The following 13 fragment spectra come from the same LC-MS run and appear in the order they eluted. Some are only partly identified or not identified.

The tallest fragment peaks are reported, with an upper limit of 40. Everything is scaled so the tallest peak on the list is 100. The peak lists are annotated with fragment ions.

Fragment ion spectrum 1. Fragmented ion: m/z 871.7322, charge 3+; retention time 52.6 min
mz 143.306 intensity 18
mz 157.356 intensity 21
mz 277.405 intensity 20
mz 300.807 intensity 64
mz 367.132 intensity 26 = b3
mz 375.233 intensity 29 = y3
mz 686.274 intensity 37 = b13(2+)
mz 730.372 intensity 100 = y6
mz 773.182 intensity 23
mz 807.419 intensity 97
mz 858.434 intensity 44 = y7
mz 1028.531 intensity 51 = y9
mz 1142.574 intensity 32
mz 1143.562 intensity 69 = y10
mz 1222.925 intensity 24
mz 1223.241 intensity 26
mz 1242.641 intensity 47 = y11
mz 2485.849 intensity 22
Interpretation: DNHHQGSHSDGAQVN[Deamidated]GIQPEEISR - 0.70 / DNHHQGSHSDGAQVNGIQPEEISR picked at isotope +1 - 0.20
The 1 Da shift has two readings: isotope or deamidation.

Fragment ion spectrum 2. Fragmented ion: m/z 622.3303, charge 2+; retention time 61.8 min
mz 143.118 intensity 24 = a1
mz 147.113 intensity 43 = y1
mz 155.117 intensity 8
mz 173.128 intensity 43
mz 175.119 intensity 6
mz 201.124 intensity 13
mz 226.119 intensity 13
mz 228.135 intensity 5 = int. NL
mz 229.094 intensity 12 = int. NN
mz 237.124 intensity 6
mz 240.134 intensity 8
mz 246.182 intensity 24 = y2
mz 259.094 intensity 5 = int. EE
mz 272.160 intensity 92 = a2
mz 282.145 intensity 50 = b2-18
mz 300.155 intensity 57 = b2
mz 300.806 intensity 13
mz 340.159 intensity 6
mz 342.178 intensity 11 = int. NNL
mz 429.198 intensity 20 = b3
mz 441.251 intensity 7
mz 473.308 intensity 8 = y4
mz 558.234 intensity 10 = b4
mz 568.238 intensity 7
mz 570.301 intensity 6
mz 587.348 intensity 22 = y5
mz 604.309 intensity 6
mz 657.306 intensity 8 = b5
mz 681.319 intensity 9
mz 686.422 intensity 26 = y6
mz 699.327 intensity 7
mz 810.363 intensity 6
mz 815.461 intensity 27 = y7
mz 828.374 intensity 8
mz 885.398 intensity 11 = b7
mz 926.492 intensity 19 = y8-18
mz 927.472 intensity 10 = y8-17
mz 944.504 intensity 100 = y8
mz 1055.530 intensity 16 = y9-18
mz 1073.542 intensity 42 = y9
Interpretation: K[Acetyl]EEEVNNLVK - 0.70 / [Acetyl]-KEEEVNNLVK - 0.20
Same sequence; the site is what is uncertain.

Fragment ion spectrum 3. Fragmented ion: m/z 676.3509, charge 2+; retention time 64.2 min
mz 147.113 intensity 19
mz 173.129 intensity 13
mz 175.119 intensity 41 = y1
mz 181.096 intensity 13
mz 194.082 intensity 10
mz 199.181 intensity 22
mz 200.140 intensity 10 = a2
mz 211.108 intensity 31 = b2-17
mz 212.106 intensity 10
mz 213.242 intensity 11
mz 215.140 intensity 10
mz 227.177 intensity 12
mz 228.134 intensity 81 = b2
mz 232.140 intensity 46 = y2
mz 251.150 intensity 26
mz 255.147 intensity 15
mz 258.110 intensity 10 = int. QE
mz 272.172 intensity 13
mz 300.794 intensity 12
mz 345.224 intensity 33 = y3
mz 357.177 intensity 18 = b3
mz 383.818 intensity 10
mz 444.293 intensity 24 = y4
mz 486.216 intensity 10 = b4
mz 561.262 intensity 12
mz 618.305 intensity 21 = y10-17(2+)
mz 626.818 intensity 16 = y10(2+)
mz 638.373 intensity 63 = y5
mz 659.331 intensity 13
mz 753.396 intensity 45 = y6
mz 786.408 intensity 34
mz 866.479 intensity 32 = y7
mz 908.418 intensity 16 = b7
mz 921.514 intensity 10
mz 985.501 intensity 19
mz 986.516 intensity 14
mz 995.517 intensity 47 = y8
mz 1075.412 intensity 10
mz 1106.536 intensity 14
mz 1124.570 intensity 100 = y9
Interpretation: VQEEIDH[Carbamidomethyl]VIGR - 0.75

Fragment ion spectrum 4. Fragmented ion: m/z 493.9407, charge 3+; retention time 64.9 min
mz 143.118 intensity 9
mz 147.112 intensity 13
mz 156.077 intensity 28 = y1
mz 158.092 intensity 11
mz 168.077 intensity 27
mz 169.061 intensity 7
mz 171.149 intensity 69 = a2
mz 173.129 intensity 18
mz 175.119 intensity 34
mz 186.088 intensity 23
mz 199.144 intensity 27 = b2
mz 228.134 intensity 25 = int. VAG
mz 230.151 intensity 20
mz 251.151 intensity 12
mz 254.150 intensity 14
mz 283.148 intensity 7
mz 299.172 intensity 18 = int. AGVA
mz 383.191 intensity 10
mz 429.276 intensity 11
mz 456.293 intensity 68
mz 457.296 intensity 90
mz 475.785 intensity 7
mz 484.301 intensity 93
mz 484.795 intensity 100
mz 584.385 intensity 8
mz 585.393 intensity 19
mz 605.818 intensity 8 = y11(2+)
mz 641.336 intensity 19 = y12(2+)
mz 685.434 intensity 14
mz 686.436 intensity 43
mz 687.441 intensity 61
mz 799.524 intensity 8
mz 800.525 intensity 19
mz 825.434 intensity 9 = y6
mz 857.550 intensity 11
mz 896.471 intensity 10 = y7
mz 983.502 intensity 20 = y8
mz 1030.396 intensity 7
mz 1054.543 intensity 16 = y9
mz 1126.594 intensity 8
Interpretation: VVAGVASALAH[Carbamidomethyl]KYH - 0.40 / VVAGVASALAHK[Carbamidomethyl]YH - 0.30
Same sequence; the site is what is uncertain.

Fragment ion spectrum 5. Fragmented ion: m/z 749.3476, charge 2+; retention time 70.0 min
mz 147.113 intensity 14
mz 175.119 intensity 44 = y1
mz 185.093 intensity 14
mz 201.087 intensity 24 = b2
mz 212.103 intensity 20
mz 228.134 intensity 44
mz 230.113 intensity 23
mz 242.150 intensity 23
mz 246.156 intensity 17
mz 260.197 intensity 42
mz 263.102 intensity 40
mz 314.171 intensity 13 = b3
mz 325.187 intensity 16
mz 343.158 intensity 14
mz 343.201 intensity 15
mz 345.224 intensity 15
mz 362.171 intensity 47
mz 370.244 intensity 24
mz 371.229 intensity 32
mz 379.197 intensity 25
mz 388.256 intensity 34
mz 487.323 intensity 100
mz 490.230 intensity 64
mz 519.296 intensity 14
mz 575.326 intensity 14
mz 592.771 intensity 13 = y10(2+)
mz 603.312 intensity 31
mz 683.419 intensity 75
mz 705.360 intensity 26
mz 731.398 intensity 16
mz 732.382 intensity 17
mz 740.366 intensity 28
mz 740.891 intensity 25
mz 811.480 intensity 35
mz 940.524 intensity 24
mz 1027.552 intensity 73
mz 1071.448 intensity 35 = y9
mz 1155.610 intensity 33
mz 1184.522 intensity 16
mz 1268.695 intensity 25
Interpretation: EALID[Dehydrated]HGEEFAER - 0.20 / EALIDHGE[Dehydrated]EFAER - 0.05 / EALIDHGEE[Dehydrated]FAER - 0.05 / EALIDHGEEFAE[Dehydrated]R - 0.05
Same sequence; the site is what is uncertain.

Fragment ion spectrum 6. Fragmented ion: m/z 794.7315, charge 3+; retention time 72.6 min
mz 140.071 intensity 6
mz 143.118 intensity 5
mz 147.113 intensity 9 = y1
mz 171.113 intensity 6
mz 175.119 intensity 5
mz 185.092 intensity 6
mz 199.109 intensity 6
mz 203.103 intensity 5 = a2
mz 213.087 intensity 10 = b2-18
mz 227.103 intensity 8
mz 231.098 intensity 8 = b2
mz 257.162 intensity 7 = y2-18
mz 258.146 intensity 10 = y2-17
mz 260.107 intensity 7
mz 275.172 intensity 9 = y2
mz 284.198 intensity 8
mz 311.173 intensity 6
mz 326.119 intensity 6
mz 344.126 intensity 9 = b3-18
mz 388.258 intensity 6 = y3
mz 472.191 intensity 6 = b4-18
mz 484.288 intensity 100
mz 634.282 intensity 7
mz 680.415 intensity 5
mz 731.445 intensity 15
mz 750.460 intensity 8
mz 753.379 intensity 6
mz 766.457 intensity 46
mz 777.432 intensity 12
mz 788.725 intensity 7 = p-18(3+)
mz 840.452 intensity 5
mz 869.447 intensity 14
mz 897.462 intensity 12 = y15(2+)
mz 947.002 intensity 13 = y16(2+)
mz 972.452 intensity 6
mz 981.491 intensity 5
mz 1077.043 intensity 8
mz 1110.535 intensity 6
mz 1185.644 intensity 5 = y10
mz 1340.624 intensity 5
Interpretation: Q[Deamidated]TMQVDEHARPQTTLEQLQK - 0.75 / QTMQ[Deamidated]VDEHARPQTTLEQLQK - 0.10 / QTMQVDEHARPQTTLEQLQK picked at isotope +1 - 0.05

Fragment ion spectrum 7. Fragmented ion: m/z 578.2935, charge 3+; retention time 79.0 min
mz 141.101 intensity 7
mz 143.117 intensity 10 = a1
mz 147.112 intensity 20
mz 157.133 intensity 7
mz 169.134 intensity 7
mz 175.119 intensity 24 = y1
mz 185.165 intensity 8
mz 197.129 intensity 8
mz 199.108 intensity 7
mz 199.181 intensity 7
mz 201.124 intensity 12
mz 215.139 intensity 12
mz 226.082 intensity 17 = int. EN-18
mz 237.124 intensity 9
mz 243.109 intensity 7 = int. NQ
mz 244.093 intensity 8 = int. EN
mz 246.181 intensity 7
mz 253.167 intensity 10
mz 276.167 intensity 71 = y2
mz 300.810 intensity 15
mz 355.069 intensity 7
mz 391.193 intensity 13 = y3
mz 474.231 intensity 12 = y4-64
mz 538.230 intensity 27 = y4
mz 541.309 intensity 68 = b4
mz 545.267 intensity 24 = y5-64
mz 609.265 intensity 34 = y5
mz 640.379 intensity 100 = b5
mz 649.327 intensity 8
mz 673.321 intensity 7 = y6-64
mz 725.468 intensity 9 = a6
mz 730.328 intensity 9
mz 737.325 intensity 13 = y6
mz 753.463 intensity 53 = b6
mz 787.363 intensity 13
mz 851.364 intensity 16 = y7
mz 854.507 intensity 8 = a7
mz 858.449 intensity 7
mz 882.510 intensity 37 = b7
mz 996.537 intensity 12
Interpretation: [Carbamidomethyl]-IRVDVLENQAM[Oxidation]DTR - 0.35 / IRVD[Carbamidomethyl]VLENQAM[Oxidation]DTR - 0.30
Same sequence; the site is what is uncertain.

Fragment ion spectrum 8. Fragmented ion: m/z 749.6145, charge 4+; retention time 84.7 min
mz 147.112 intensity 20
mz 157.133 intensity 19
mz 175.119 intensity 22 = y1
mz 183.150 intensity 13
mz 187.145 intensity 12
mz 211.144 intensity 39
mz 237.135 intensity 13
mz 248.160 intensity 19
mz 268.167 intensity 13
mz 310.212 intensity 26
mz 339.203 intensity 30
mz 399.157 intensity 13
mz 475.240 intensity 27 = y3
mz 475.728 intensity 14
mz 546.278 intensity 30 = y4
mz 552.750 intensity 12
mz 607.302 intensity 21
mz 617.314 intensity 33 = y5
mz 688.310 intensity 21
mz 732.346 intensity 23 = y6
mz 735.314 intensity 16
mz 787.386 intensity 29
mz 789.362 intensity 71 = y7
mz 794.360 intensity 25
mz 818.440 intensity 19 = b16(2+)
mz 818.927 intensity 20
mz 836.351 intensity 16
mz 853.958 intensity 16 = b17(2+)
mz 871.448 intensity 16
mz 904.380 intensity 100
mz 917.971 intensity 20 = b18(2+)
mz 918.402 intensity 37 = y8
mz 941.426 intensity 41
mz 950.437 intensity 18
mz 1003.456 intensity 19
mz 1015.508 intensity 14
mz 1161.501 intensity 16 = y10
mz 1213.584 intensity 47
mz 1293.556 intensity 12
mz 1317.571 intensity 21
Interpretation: LN[Ammonia-loss]GVQAHELGLVNHAVAQNEEGDAAYHR - 0.15 / LNGVQAHELGLVN[Ammonia-loss]HAVAQNEEGDAAYHR - 0.15 / LNGVQ[Ammonia-loss]AHELGLVNHAVAQNEEGDAAYHR - 0.05
Same sequence; the site is what is uncertain.

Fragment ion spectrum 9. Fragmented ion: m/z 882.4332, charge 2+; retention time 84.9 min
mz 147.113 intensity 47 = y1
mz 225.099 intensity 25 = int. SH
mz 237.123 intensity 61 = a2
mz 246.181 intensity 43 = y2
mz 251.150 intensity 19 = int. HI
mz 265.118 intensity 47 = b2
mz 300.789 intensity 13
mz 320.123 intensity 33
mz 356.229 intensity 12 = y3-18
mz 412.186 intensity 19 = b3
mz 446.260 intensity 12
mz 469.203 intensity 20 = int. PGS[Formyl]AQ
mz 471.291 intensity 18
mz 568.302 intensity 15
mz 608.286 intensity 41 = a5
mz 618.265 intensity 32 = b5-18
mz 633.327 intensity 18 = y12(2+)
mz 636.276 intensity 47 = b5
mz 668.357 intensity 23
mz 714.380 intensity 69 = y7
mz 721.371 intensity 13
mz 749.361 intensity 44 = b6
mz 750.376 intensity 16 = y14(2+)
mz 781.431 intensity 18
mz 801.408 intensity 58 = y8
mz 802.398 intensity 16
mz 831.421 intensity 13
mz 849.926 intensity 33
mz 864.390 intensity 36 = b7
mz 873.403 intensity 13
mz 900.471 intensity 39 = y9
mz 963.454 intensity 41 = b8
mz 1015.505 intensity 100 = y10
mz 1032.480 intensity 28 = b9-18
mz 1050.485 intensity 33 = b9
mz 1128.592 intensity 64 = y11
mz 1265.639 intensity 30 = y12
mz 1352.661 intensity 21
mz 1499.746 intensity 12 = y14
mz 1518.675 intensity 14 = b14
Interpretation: TYFSHIDVSPGS[Formyl]AQVK - 0.85

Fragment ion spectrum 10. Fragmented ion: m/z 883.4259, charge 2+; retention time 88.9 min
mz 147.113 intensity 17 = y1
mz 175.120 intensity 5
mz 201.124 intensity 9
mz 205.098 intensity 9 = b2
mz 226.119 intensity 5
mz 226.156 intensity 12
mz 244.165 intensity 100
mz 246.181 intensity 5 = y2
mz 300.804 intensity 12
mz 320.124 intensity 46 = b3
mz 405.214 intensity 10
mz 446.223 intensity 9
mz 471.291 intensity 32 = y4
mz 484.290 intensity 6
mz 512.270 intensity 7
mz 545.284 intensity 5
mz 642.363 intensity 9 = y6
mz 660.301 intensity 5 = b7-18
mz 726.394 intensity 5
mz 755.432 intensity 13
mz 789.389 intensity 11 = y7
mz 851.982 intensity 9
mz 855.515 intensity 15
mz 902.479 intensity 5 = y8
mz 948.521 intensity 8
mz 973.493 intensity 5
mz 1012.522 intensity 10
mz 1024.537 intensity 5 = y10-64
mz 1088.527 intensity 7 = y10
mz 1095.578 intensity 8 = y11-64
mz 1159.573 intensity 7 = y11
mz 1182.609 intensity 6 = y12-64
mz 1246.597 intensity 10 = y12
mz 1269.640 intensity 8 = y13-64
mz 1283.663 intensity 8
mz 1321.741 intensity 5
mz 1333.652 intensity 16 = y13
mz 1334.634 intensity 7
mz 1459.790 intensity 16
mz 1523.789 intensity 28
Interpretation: FGDLSSAS[Formyl]AIM[Oxidation]GNPQVK - 0.90

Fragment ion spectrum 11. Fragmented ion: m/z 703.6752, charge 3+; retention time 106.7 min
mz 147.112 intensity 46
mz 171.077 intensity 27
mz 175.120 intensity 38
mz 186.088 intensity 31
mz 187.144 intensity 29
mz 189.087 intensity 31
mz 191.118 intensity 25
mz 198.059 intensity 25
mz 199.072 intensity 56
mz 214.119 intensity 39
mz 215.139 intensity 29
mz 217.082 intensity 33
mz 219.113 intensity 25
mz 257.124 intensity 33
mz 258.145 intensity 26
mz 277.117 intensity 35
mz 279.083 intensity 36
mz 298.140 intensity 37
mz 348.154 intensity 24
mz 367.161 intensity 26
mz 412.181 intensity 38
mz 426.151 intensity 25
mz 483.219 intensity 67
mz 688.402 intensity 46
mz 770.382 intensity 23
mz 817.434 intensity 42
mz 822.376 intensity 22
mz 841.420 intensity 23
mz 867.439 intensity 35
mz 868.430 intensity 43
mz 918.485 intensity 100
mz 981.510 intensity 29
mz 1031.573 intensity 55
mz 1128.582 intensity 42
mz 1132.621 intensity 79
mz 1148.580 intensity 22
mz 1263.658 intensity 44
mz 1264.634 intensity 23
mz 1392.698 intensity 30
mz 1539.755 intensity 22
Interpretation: unidentified

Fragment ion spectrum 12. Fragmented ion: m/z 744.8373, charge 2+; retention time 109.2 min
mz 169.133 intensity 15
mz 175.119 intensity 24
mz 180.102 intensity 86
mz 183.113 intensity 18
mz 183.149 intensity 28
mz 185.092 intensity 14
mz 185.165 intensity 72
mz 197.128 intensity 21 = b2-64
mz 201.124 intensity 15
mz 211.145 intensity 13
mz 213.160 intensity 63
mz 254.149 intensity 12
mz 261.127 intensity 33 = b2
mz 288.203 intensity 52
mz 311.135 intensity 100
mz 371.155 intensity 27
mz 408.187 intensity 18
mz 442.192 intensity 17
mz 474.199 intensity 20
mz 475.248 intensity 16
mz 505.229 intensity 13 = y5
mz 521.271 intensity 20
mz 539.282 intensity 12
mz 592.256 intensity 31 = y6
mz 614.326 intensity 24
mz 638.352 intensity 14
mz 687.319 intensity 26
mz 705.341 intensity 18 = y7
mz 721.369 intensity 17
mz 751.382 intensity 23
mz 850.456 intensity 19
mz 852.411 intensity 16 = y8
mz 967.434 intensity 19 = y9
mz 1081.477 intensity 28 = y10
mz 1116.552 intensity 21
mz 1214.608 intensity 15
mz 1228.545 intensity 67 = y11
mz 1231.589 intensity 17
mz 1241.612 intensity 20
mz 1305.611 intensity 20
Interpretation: LM[Oxidation]FNDFLSSSSD[Dehydrated]K - 0.50 / LM[Oxidation]FNDFLSS[Dehydrated]SSDK - 0.15 / LM[Oxidation]FNDFLSSS[Dehydrated]SDK - 0.15 / LM[Oxidation]FNDFLSSSS[Dehydrated]DK - 0.15
Same sequence; the site is what is uncertain.

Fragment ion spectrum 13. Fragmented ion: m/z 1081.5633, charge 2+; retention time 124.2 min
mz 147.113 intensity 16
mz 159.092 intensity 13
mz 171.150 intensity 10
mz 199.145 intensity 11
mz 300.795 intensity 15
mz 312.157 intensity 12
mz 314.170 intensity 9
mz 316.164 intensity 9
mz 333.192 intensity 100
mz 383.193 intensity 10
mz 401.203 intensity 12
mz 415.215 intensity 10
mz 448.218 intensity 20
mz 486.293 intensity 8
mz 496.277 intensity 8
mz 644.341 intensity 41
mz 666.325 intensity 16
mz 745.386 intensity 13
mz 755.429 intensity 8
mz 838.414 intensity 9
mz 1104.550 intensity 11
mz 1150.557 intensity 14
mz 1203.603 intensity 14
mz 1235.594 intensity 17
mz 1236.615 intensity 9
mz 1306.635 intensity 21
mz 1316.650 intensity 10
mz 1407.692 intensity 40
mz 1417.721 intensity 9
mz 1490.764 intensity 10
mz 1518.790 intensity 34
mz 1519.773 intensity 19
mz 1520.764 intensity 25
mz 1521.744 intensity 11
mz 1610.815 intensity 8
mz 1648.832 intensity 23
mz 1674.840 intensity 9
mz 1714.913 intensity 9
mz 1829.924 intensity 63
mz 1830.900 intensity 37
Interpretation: not identified

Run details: The sample was prepared from Rattus norvegicus. Sample details: strain: Sprague-Dawley; material: liver; treatment: none (standard diet alone); dose: 0 mg/kg body weight; medium: standard diet; time: 12 weeks. Digestion was done with trypsin. How were the spectra acquired? On Q Exactive, using HCD.